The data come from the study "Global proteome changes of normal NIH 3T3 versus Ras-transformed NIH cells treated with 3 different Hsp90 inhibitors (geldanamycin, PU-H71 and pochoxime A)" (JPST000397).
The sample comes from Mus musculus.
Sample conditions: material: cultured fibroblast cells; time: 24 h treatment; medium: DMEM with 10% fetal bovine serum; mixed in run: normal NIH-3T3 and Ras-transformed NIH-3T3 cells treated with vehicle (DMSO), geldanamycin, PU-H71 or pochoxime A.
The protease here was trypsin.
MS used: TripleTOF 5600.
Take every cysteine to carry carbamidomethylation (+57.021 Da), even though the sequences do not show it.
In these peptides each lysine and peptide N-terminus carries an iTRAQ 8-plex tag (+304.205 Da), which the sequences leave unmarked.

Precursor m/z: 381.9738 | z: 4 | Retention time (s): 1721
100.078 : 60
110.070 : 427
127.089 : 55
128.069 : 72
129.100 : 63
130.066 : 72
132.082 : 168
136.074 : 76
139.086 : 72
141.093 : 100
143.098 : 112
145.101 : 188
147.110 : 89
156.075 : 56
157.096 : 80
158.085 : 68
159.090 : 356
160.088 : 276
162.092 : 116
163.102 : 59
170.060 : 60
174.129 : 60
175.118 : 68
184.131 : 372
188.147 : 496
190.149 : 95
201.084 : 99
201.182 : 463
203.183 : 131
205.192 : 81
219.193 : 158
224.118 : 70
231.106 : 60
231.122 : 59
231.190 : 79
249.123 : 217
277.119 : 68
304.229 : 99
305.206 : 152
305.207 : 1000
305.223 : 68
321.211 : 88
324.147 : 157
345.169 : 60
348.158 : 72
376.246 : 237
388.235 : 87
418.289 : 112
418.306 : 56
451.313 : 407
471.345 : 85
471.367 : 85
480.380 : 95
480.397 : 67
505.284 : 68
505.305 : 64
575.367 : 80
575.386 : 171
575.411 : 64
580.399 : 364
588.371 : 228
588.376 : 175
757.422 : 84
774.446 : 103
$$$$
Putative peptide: AEFVWHK
Match confidence: 99%
Mods: only the fixed ones; Theoretical neutral mass: 1523.8710 Da; Precursor mass error: -3.2 ppm; Measured neutral mass: 1523.866 Da; Order not fixed by the main ion series: F3-V4
Fragment annotation:
| m/z | ion |
|---|---|
| 451.31 | y1 |
| 588.38 | y2 |
| 774.45 | y3 |
| 376.25 | b1 |
| 505.28 | b2 |
| 757.42 | y3-17 |
| 110.07 | imm(H) |
| 159.09 | imm(W) |
| 305.21 | intact tag |